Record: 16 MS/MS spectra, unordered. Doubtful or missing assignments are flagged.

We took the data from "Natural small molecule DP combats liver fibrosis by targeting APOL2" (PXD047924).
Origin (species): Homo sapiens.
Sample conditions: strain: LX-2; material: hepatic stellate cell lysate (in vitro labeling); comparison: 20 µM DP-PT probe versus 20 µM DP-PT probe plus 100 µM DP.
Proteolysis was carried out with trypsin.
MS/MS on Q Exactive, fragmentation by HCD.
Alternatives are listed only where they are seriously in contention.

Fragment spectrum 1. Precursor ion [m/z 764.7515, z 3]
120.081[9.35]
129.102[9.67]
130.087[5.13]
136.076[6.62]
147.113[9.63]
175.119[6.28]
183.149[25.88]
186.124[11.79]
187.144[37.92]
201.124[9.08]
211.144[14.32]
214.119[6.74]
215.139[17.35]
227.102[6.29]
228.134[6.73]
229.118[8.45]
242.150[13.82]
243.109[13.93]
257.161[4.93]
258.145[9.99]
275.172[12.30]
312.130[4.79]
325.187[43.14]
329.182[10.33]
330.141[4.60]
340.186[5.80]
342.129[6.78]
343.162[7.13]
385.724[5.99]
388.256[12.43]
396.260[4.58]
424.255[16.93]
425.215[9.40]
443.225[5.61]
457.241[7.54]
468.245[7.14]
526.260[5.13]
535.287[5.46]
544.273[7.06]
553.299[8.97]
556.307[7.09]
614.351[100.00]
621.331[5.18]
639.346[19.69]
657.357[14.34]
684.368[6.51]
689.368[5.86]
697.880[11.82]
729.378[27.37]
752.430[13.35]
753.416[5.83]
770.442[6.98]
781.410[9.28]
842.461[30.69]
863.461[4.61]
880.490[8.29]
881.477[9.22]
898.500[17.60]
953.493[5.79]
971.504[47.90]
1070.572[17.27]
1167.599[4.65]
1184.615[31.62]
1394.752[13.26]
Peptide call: QQIIATQEKASLDKELM[Oxidation]AQK picked at isotope +3 (confidence 0.55)
Interpreted peaks: 147.113 (y1) | 275.172 (y2) | 863.461 (y7) | 689.368 (y12++) | 556.307 (b10++) | 842.461 (b15++) | 129.102 (y1-H2O) | 130.087 (y1-NH3) | 257.161 (y2-H2O) | 258.145 (y2-NH3) | 329.182 (y3-NH3)

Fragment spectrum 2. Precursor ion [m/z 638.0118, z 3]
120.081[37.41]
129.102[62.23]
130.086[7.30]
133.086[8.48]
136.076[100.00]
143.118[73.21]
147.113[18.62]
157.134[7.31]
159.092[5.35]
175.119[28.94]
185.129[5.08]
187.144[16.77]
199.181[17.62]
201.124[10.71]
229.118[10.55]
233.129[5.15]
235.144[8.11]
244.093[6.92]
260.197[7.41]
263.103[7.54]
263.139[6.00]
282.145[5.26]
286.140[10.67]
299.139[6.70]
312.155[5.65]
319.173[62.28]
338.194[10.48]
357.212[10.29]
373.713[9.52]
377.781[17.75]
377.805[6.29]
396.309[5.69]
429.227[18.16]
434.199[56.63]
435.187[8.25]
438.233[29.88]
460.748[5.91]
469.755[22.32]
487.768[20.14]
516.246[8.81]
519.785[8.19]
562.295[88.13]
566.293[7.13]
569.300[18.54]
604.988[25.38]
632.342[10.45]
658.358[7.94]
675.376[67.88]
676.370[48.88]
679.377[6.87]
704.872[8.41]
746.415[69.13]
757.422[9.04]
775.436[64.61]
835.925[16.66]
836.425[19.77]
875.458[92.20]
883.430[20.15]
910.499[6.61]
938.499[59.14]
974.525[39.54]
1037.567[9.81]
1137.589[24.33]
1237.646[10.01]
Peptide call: VK[Methyl]DFATVYVEAIKDSGR (confidence 0.85)
Calculated mass: 1911.0102 Da; Taxon: Bos taurus
Interpreted peaks: 175.119 (y1) | 319.173 (y3) | 434.199 (y4) | 562.295 (y5) | 675.376 (y6) | 338.194 (y6++) | 746.415 (y7) | 373.713 (y7++) | 875.458 (y8) | 438.233 (y8++) | 974.525 (y9) | 487.768 (y9++) | 1137.589 (y10) | 569.300 (y10++) | 704.872 (y13++) | 835.925 (y15++) | 604.988 (y16+++) | 357.212 (b3) | 676.370 (b6) | 775.436 (b7) | 938.499 (b8) | 469.755 (b8++) | 1037.567 (b9) | 1237.646 (b11) | 429.227 (y8-H2O++) | 658.358 (b6-H2O) | 757.422 (b7-H2O) | 460.748 (b8-H2O++) | 910.499 (a8) | 632.342 (prec-NH3+++) | 157.134 (int(AI-CO)) | 185.129 (int(AI)) | 201.124 (int(TV)) | 229.118 (int(VE)) | 235.144 (int(VY-CO)) | 263.103 (int(DF)) | 263.139 (int(VY)) | 435.187 (int(DFAT)) | 120.081 (imm(F)) | 136.076 (imm(Y)) | 836.425 (y15++ M+1)

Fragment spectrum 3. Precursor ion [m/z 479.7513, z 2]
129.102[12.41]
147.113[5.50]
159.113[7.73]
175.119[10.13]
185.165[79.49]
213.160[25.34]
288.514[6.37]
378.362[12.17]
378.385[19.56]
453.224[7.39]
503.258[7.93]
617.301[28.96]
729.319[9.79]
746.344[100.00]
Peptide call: VLENAEGAR (confidence 0.90)
Calculated mass: 957.4880 Da
Interpreted peaks: 175.119 (y1) | 503.258 (y5) | 617.301 (y6) | 746.344 (y7) | 213.160 (b2) | 729.319 (y7-NH3) | 185.165 (a2)

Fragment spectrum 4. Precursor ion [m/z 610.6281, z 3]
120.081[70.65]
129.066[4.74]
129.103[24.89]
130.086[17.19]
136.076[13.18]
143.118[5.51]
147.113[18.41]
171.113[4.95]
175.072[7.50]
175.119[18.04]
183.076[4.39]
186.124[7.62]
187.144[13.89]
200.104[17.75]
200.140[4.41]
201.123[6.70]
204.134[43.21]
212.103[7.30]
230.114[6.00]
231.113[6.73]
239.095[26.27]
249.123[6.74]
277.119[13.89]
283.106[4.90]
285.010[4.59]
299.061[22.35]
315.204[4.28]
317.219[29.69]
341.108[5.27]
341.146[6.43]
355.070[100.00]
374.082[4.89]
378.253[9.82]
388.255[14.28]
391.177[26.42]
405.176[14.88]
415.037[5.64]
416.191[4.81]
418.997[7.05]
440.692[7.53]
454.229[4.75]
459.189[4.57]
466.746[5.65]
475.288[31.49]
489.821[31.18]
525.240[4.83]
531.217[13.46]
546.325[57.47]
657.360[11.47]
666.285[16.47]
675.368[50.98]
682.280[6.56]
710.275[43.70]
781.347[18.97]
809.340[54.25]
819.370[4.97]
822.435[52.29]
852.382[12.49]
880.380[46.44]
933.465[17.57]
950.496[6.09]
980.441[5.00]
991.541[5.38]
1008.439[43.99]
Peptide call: DSGRDYVSQFE[Methyl]GSALGK (confidence 0.25)
Interpreted peaks: 147.113 (y1) | 204.134 (y2) | 317.219 (y3) | 388.255 (y4) | 475.288 (y5) | 675.368 (y7) | 822.435 (y8) | 950.496 (y9) | 416.191 (b4) | 531.217 (b5) | 880.380 (b8) | 440.692 (b8++) | 1008.439 (b9) | 129.103 (y1-H2O) | 130.086 (y1-NH3) | 186.124 (y2-H2O) | 657.360 (y7-H2O) | 933.465 (y9-NH3) | 466.746 (y9-H2O++) | 175.072 (a2) | 852.382 (a8) | 980.441 (a9) | 143.118 (int(LG-CO)) | 171.113 (int(LG)) | 120.081 (imm(F)) | 136.076 (imm(Y))

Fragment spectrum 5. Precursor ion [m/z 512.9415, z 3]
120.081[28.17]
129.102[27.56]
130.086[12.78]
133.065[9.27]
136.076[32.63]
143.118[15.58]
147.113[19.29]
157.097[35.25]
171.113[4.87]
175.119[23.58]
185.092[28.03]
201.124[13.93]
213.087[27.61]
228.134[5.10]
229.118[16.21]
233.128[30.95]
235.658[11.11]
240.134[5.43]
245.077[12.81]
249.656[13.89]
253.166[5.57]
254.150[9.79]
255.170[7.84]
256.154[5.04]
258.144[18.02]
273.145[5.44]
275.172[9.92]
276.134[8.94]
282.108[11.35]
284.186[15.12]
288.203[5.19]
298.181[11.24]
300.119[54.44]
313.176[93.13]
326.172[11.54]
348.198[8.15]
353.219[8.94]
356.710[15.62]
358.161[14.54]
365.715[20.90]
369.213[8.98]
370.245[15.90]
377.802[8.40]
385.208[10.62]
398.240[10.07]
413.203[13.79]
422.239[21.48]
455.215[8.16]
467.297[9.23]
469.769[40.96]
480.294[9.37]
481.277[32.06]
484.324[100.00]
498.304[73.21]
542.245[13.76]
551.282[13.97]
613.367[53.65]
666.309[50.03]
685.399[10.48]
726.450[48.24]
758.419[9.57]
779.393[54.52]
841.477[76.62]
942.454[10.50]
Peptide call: QK[Methyl]VQPYLDEFQK (confidence 0.85)
Calculated mass: 1535.7984 Da; Taxon: Bos taurus
Interpreted peaks: 147.113 (y1) | 275.172 (y2) | 422.239 (y3) | 551.282 (y4) | 666.309 (y5) | 779.393 (y6) | 942.454 (y7) | 370.245 (b3) | 498.304 (b4) | 249.656 (b4++) | 298.181 (b5++) | 758.419 (b6) | 129.102 (y1-H2O) | 130.086 (y1-NH3) | 258.144 (y2-NH3) | 253.166 (b2-H2O) | 254.150 (b2-NH3) | 353.219 (b3-NH3) | 480.294 (b4-H2O) | 481.277 (b4-NH3) | 358.161 (int(LDE)) | 467.297 (int(K[Methyl]VQP)) | 120.081 (imm(F)) | 136.076 (imm(Y))

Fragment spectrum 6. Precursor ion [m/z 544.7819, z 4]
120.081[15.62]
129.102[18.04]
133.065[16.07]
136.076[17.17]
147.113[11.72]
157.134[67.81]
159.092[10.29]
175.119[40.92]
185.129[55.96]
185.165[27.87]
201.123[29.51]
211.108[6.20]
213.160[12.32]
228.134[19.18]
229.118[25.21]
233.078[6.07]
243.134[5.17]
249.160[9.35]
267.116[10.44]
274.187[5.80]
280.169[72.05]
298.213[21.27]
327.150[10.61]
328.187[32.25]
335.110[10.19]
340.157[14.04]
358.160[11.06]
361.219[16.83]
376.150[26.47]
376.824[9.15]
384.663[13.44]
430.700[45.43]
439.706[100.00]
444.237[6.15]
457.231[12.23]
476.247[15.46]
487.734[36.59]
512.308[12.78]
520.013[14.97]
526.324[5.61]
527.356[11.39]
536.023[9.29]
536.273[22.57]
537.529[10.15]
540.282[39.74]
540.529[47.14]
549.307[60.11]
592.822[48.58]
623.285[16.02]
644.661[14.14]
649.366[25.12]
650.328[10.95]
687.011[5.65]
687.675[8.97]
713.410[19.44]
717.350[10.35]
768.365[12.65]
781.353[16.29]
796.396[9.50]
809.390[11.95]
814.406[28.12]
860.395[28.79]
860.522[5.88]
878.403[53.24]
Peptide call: VQELQDKLSPLAQELRDR + a calcium ion in place of two protons (+37.947 Da) (site open) (confidence 0.40)
Interpreted peaks: 175.119 (y1) | 280.169 (y4++) | 444.237 (y7++) | 549.307 (y9++) | 592.822 (y10++) | 649.366 (y11++) | 713.410 (y12++) | 650.328 (y16+++) | 520.013 (y17++++) | 228.134 (b2) | 809.390 (b14++) | 211.108 (b2-NH3) | 487.734 (b8-H2O++) | 540.282 (prec-H2O++++) | 540.529 (prec-NH3++++)

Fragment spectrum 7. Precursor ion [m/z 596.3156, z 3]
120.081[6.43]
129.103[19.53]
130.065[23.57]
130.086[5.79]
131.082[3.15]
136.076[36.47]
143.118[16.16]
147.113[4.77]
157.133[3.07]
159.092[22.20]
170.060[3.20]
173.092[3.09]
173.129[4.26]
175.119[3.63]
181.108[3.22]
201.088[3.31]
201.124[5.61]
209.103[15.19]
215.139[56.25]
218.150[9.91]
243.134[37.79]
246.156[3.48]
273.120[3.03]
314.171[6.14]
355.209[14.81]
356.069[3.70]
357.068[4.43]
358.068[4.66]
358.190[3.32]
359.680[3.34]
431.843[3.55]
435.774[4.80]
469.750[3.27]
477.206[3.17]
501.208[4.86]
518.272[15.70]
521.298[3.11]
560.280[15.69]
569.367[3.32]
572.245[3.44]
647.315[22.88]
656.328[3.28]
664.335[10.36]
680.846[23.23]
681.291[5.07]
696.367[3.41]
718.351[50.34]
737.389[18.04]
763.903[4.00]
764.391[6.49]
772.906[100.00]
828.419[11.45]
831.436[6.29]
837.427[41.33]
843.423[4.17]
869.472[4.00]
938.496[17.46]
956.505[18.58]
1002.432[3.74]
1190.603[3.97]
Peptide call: LEALK[Methyl]EGGGSLAEYHAK (confidence 0.70); else LEALKE[Methyl]GGGSLAEYHAK (confidence 0.20)
The fragments leave the site open.
Taxon: Bos taurus
Interpreted peaks under the best match: 147.113 (y1) | 218.150 (y2) | 355.209 (y3) | 518.272 (y4) | 647.315 (y5) | 718.351 (y6) | 359.680 (y6++) | 831.436 (y7) | 680.846 (y13++) | 737.389 (y14++) | 772.906 (y15++) | 837.427 (y16++) | 243.134 (b2) | 314.171 (b3) | 569.367 (b5) | 869.472 (b9) | 956.505 (b10) | 129.103 (y1-H2O) | 130.086 (y1-NH3) | 201.124 (y2-NH3) | 763.903 (y15-H2O++) | 764.391 (y15-NH3++) | 828.419 (y16-H2O++) | 938.496 (b10-H2O) | 469.750 (b10-H2O++) | 215.139 (a2) | 173.092 (int(EA-CO)) | 181.108 (int(HA-CO)) | 201.088 (int(EA)) | 209.103 (int(HA)) | 501.208 (int(AEYH)) | 136.076 (imm(Y))

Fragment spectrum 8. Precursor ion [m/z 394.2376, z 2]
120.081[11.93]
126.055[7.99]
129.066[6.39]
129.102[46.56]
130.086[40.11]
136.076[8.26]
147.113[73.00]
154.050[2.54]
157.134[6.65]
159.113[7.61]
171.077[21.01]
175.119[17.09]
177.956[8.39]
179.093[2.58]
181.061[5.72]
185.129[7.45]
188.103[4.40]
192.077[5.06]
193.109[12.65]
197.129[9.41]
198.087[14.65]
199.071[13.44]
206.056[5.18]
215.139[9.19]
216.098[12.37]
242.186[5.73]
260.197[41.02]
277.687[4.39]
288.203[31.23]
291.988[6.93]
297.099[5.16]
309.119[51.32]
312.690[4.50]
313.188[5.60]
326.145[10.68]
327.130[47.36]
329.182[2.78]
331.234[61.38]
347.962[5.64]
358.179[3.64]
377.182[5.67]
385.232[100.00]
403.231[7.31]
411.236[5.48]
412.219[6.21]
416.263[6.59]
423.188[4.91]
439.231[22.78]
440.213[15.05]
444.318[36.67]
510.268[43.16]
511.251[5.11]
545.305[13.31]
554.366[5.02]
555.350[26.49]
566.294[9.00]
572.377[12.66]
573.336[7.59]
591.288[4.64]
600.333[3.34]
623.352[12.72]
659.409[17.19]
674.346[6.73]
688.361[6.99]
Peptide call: QSQLALK (confidence 0.99)
Calculated mass: 786.4600 Da; Taxon: Homo sapiens
Interpreted peaks: 147.113 (y1) | 260.197 (y2) | 331.234 (y3) | 444.318 (y4) | 572.377 (y5) | 659.409 (y6) | 216.098 (b2) | 129.102 (y1-H2O) | 130.086 (y1-NH3) | 242.186 (y2-H2O) | 555.350 (y5-NH3) | 198.087 (b2-H2O) | 199.071 (b2-NH3) | 326.145 (b3-H2O) | 327.130 (b3-NH3) | 439.231 (b4-H2O) | 440.213 (b4-NH3) | 510.268 (b5-H2O) | 511.251 (b5-NH3) | 623.352 (b6-H2O) | 188.103 (a2) | 385.232 (prec-H2O++) | 157.134 (int(LA-CO)) | 185.129 (int(LA)) | 313.188 (int(QLA)) | 329.182 (int(SQL))

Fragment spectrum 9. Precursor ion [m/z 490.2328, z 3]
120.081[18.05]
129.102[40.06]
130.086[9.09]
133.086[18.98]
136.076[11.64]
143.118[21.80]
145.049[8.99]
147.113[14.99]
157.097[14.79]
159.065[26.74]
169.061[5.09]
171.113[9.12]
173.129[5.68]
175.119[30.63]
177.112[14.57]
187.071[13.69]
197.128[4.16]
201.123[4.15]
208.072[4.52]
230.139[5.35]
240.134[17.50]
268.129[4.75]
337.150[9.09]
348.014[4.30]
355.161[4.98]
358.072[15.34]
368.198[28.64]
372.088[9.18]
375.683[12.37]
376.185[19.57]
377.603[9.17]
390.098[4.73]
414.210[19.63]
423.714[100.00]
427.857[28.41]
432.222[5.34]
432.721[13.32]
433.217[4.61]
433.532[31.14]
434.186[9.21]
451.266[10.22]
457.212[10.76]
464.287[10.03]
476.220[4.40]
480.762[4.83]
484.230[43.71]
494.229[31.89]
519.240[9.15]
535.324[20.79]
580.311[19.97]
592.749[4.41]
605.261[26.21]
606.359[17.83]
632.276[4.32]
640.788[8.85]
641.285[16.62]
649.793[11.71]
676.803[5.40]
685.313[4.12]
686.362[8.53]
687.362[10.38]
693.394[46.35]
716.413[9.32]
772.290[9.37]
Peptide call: VAPLGEEFREGAR with a calcium ion in place of two protons (+37.947 Da); the site is not settled (confidence 0.90)
Taxon: Bos taurus
Interpreted peaks: 175.119 (y1) | 432.222 (y4) | 368.198 (y6++) | 432.721 (y7++) | 649.793 (y11++) | 433.532 (y11+++) | 685.313 (y12++) | 457.212 (y12+++) | 171.113 (b2) | 605.261 (b6) | 519.240 (b9++) | 414.210 (y4-H2O) | 423.714 (y7-H2O++) | 592.749 (y10-NH3++) | 640.788 (y11-H2O++) | 641.285 (y11-NH3++) | 676.803 (y12-NH3++) | 143.118 (a2) | 484.230 (prec-H2O+++) | 433.217 (int(EFR)) | 120.081 (imm(F))

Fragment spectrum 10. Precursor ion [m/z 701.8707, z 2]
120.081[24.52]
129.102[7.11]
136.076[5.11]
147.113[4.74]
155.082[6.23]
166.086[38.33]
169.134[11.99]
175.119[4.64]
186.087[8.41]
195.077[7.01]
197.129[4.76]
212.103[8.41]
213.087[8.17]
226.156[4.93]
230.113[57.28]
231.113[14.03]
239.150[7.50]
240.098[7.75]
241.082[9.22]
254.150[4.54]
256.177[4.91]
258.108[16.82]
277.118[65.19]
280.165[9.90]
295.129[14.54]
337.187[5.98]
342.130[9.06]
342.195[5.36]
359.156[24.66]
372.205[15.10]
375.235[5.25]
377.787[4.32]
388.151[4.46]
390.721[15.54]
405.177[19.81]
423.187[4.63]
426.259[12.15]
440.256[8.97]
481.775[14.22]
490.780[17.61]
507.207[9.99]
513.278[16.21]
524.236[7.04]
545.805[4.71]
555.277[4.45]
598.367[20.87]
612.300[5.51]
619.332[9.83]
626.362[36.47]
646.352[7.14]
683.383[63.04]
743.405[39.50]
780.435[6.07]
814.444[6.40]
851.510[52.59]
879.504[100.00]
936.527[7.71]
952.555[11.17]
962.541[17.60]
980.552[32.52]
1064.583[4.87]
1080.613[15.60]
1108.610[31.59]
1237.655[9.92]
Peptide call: VREQLGPVTQEF (confidence 0.99)
Calculated mass: 1401.7252 Da; Taxon: Bos taurus
Interpreted peaks: 166.086 (y1) | 295.129 (y2) | 423.187 (y3) | 524.236 (y4) | 256.177 (b2) | 513.278 (b4) | 626.362 (b5) | 683.383 (b6) | 342.195 (b6++) | 780.435 (b7) | 390.721 (b7++) | 879.504 (b8) | 440.256 (b8++) | 980.552 (b9) | 490.780 (b9++) | 1108.610 (b10) | 1237.655 (b11) | 619.332 (b11++) | 277.118 (y2-H2O) | 405.177 (y3-H2O) | 507.207 (y4-NH3) | 239.150 (b2-NH3) | 962.541 (b9-H2O) | 481.775 (b9-H2O++) | 545.805 (b10-H2O++) | 598.367 (a5) | 851.510 (a8) | 952.555 (a9) | 1080.613 (a10) | 155.082 (int(GP)) | 169.134 (int(PV-CO)) | 197.129 (int(PV)) | 212.103 (int(TQ-H2O)) | 230.113 (int(TQ)) | 240.098 (int(EQ-H2O)) | 254.150 (int(GPV)) | 258.108 (int(EQ)) | 359.156 (int(TQE)) | 555.277 (int(PVTQE)) | 120.081 (imm(F))

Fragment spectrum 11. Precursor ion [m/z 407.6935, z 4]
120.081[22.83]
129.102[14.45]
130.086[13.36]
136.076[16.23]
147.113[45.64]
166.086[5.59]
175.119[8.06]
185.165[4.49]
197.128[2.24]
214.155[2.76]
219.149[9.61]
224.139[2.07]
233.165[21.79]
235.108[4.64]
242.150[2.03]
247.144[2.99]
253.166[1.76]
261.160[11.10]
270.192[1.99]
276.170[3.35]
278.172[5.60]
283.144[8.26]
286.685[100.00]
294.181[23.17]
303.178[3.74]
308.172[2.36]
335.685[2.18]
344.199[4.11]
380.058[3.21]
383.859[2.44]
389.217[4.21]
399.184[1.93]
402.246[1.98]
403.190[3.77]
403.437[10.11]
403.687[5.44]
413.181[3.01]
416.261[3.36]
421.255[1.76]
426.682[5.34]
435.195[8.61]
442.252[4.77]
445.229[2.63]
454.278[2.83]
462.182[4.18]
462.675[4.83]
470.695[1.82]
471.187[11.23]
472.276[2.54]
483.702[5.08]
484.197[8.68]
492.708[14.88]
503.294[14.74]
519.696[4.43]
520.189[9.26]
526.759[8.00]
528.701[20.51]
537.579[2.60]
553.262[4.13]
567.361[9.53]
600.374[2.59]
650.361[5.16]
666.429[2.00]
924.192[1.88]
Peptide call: unassigned

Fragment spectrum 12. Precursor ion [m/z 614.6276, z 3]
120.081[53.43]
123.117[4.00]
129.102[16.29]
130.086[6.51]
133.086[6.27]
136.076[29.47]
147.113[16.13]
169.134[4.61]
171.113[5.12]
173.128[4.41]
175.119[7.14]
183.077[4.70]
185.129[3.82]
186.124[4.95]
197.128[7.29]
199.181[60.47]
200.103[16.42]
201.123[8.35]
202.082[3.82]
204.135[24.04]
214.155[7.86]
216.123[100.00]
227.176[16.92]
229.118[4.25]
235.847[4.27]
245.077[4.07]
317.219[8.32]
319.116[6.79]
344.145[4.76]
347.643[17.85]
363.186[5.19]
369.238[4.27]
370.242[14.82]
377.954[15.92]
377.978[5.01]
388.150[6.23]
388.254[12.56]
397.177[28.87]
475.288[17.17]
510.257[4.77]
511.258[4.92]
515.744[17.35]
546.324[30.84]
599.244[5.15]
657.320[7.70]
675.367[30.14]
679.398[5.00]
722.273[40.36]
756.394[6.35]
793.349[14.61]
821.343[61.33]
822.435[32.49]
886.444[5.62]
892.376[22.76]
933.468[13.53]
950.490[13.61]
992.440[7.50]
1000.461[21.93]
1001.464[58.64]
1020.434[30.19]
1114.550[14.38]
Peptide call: DS[Formyl]GRDYVAQFEASALGK (confidence 0.55); else [Formyl]-DSGRDYVAQFEASALGK (confidence 0.30)
The fragments leave the site open.
Taxon: Bos taurus
Interpreted peaks under the best match: 147.113 (y1) | 204.135 (y2) | 317.219 (y3) | 388.254 (y4) | 475.288 (y5) | 546.324 (y6) | 675.367 (y7) | 822.435 (y8) | 950.490 (y9) | 722.273 (b6) | 821.343 (b7) | 892.376 (b8) | 1020.434 (b9) | 129.102 (y1-H2O) | 130.086 (y1-NH3) | 186.124 (y2-H2O) | 370.242 (y4-H2O) | 933.468 (y9-NH3) | 793.349 (a7) | 992.440 (a9) | 171.113 (int(VA)) | 185.129 (int(AL)) | 200.103 (int(AQ)) | 120.081 (imm(F)) | 136.076 (imm(Y))

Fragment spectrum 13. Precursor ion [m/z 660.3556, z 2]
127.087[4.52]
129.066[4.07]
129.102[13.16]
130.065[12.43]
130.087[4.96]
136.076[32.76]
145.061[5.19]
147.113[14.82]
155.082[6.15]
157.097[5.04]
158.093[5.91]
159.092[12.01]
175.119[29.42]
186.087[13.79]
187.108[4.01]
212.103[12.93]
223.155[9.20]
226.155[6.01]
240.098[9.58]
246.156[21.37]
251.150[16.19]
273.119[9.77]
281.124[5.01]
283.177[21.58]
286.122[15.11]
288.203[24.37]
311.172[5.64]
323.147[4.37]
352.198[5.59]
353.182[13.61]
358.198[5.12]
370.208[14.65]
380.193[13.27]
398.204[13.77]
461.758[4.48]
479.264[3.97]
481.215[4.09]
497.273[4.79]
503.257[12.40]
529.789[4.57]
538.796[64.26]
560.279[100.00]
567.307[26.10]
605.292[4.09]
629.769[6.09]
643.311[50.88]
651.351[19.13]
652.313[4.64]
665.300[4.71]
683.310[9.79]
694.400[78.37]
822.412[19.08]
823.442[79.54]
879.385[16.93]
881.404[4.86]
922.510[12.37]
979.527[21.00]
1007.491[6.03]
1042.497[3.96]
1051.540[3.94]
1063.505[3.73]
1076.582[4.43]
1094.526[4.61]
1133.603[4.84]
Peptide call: VSGPGVEPH[Oxidation]GVLR (confidence 0.65); else VSGPGVEP[Oxidation]HGVLR (confidence 0.10)
The fragments leave the site open.
Interpreted peaks under the best match: 175.119 (y1) | 288.203 (y2) | 694.400 (y6) | 823.442 (y7) | 922.510 (y8) | 461.758 (y8++) | 979.527 (y9) | 1076.582 (y10) | 538.796 (y10++) | 1133.603 (y11) | 567.307 (y11++) | 187.108 (b2) | 398.204 (b5) | 497.273 (b6) | 158.093 (y1-NH3) | 529.789 (y10-H2O++) | 380.193 (b5-H2O) | 479.264 (b6-H2O) | 370.208 (a5) | 651.351 (prec-H2O++) | 127.087 (int(GP-CO)) | 129.102 (int(GV-CO)) | 145.061 (int(SG)) | 155.082 (int(GP)) | 157.097 (int(GV)) | 212.103 (int(GPG)) | 311.172 (int(GPGV))

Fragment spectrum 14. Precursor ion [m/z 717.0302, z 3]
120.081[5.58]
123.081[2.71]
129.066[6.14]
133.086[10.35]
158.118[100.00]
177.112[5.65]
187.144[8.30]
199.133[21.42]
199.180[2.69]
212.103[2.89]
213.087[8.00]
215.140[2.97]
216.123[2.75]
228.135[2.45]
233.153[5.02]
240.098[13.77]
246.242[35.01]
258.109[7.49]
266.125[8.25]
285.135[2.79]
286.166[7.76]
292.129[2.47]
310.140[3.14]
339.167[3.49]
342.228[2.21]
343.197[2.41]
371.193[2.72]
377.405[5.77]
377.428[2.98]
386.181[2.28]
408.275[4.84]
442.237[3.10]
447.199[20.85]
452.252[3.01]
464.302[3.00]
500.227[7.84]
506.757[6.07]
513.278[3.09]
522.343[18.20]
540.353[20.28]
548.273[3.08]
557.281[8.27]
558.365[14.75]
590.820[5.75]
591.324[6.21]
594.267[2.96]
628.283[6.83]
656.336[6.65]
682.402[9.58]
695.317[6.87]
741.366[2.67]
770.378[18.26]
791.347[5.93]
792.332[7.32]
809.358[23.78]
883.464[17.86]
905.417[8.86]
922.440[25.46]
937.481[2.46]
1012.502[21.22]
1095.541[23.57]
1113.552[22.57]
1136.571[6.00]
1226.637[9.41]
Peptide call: QELEQLKEAFGQ[Deamidated]SFSIHR picked at isotope +1 (confidence 0.55)
Interpreted peaks: 500.227 (b4) | 628.283 (b5) | 741.366 (b6) | 120.081 (imm(F))

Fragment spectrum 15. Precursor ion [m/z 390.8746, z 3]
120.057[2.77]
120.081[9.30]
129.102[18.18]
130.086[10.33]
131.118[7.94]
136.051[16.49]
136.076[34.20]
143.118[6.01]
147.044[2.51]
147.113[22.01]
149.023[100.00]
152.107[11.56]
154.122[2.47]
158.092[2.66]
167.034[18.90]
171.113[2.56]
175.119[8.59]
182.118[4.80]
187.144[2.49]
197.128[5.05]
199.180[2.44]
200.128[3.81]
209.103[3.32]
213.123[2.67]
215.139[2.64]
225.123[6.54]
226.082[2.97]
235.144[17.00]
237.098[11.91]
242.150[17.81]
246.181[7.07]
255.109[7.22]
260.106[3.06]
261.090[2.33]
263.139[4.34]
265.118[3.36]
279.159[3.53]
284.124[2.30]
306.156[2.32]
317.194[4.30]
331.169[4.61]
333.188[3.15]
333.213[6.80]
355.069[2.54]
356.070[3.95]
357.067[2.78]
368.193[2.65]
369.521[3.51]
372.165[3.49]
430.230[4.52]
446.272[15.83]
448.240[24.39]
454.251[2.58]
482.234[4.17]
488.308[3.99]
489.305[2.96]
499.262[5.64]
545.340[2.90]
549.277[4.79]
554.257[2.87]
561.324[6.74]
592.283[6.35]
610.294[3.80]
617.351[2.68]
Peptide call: H[Oxidation]TLNQIDSVK (confidence 0.75)
Interpreted peaks: 147.113 (y1) | 246.181 (y2) | 333.213 (y3) | 448.240 (y4) | 561.324 (y5) | 255.109 (b2) | 368.193 (b3) | 482.234 (b4) | 610.294 (b5) | 129.102 (y1-H2O) | 130.086 (y1-NH3) | 430.230 (y4-H2O) | 237.098 (b2-H2O) | 592.283 (b5-H2O)

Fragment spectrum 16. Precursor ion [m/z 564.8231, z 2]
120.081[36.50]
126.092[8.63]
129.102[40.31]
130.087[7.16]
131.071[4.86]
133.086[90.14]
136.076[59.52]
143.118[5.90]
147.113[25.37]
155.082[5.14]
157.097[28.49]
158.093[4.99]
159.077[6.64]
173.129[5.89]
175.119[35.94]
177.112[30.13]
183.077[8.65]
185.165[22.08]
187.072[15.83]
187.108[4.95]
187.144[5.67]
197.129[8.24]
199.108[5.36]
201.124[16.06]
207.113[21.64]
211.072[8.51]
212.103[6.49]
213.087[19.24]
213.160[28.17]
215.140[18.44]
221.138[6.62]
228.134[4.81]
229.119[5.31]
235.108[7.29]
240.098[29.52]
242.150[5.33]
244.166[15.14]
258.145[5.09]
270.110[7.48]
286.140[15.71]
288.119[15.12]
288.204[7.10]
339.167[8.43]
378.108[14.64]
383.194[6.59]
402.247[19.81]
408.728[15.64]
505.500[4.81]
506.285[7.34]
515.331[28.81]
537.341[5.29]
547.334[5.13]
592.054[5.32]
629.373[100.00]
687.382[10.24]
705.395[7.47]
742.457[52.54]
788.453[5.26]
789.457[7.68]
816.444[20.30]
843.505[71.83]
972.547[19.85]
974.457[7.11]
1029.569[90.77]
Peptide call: unidentified